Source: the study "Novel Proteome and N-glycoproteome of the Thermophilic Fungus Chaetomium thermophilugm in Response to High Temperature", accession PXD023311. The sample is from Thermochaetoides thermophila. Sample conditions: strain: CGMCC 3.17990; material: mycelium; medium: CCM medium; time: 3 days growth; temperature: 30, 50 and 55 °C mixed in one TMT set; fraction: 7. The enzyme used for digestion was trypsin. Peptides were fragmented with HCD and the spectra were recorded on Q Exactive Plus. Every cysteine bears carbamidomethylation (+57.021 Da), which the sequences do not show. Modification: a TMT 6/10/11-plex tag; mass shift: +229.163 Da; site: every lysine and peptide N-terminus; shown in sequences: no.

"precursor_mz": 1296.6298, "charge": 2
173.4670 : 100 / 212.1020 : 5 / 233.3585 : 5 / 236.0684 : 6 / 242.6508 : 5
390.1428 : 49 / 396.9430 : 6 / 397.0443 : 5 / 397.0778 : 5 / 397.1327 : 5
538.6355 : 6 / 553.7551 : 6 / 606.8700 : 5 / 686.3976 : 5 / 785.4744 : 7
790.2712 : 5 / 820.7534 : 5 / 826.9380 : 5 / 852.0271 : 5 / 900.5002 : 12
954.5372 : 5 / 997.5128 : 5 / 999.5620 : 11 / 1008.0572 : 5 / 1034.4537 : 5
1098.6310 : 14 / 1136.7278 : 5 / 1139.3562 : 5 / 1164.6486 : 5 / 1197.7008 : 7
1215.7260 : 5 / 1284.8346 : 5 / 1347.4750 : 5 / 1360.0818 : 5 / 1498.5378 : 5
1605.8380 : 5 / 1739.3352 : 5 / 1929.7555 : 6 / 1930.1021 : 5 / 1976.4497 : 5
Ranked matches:
1) VGGSGVVDVVVEEVFNGDGGTPGGC [90%]
Mods: only the fixed ones
Formula: C107[13C]4H175N28[15N]O40S
Precursor error: +2.9 ppm
Intensity explained: 31%
Bond coverage: 8 of 24
Source protein: Glucoamylase (CTHT_0020730, G0S3E5)
Location: 639-663
Organism: Chaetomium thermophilum
Neutral mass: 2591.245 Da
Identified fragments: y2 at 236.0684 | y4 at 390.1428 | b6 at 686.3976 | b7 at 785.4744 | b8 at 900.5002 | b9 at 999.5620 | b10 at 1098.6310 | b11 at 1197.7008 | internal PGG at 212.1020